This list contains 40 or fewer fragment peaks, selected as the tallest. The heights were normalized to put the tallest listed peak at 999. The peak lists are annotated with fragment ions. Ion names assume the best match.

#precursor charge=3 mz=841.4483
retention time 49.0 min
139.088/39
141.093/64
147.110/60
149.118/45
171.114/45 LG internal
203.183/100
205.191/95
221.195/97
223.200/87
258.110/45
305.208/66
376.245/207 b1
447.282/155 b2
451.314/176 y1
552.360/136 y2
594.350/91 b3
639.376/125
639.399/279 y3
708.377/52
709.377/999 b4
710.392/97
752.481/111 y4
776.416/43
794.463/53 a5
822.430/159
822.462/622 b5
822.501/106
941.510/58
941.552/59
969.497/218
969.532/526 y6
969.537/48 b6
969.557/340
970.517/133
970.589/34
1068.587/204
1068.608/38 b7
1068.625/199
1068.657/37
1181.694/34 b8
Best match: (itraq8)-AAFDIFVLGAEDGC(cam)ISTK(itraq8) (prob. 0.99)
Modified residues: an iTRAQ 8-plex tag on the N-terminus, carbamidomethylation on C14 and an iTRAQ 8-plex tag on K18; Monoisotopic mass: 2521.3348 Da; Intensity explained: 58%; Bond coverage: 13 of 17; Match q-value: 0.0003

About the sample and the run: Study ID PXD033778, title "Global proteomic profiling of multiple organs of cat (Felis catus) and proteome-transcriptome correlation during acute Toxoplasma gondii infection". The sample analysed here came from Felis catus. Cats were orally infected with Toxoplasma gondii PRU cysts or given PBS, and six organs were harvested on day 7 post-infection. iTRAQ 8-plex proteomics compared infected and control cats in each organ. The sample: time: 7 days post-infection. Cleavage enzyme: trypsin. The peptides were measured on TripleTOF 5600.